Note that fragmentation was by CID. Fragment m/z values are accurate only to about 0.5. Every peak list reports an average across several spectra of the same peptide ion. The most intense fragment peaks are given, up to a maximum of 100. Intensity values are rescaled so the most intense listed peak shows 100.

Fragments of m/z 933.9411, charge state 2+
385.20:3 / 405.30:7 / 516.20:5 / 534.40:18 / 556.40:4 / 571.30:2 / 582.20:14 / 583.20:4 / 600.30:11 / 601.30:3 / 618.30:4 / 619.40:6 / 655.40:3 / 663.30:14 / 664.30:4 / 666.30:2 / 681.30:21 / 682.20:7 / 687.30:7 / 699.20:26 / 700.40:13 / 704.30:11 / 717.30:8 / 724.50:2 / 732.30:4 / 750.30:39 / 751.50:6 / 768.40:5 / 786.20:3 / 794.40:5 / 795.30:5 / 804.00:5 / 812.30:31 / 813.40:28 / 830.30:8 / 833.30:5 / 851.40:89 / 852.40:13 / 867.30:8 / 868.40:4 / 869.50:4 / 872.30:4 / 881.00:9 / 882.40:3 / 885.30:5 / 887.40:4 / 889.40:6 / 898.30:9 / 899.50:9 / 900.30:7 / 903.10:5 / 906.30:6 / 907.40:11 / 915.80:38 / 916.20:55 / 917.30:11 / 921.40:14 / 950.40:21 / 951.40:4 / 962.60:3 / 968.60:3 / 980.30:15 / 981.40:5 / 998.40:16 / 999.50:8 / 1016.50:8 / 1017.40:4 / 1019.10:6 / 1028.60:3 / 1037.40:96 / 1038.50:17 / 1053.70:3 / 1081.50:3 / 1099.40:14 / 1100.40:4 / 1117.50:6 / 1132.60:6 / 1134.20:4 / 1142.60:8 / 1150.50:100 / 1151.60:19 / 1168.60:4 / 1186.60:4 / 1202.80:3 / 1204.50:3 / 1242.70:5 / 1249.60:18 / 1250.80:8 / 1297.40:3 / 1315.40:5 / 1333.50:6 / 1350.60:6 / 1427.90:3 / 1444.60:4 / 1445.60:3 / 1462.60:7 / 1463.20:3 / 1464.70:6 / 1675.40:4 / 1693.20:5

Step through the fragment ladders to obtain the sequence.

Precursor (2+) at m/z 933.9411: neutral mass 1865.868 Da.

y ladder from the C-terminus, baseline water + proton = 19.018:
y? 405.30: +386.28 = an unresolved gap
y? 534.40: +129.10 = E
y? 663.30: +128.90 = E
y? 750.30: +87.00 = S
y? 851.40: +101.10 = T
y? 950.40: +99.00 = V
y? 1037.40: +87.00 = S
y? 1150.50: +113.10 = L/I
y? 1249.60: +99.10 = V
y? 1350.60: +101.00 = T
y? 1464.70: +114.10 = N
Intact peptide (MH+) less the final y ion: 402.17 = an unresolved gap

From a start of one proton (1.007), the b ions read from the N-terminal end:
b? 618.30: +617.29 = an unresolved gap
b? 717.30: +99.00 = V
b? 830.30: +113.00 = L/I
b? 1016.50: +186.20 = tentatively W, or A + D, or E + G, or S + V, order unknown
b? 1117.50: +101.00 = T
b? 1204.50: +87.00 = S
b? 1462.60: +258.10 = perhaps E + E
MH+ minus water minus the last b ion: 386.26 = an unresolved gap

Result: [402.17 Da]NTVLSVTSEE[386.28 Da], incomplete where a mass is shown. Mass does not tell L from I, so L stands for either.

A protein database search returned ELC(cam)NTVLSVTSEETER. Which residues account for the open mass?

ELC(cam) weighs 402.157, for the gap of 402.17.
TER weighs 386.191, for the gap of 386.28.
Calculated mass 1865.868 Da; observed 1865.868 Da.

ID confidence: 99%
Labelled peaks: y3 at 405.30, y4 at 534.40, y5 at 663.30, y6 at 750.30, y7 at 851.40, y8 at 950.40, y9 at 1037.40, y10 at 1150.50, y11 at 1249.60, y12 at 1350.60, y13 at 1464.70, y15^2 at 869.50, b5 at 618.30, b6 at 717.30, b7 at 830.30, b9 at 1016.50, b10 at 1117.50, b11 at 1204.50, b13 at 1462.60, y4-H2O at 516.20, y6-H2O at 732.30, y7-H2O at 833.30, y10-H2O at 1132.60, b3-H2O at 385.20, b5-H2O at 600.30, b6-H2O at 699.20, b7-H2O at 812.30, b8-H2O at 899.50, b9-H2O at 998.40, b11-H2O at 1186.60, b13-H2O at 1444.60, a8 at 889.40, y5 isotope at 664.30, y7 isotope at 852.40, y8 isotope at 951.40, b9 isotope at 1017.40, y9 isotope at 1038.50, y10 isotope at 1151.60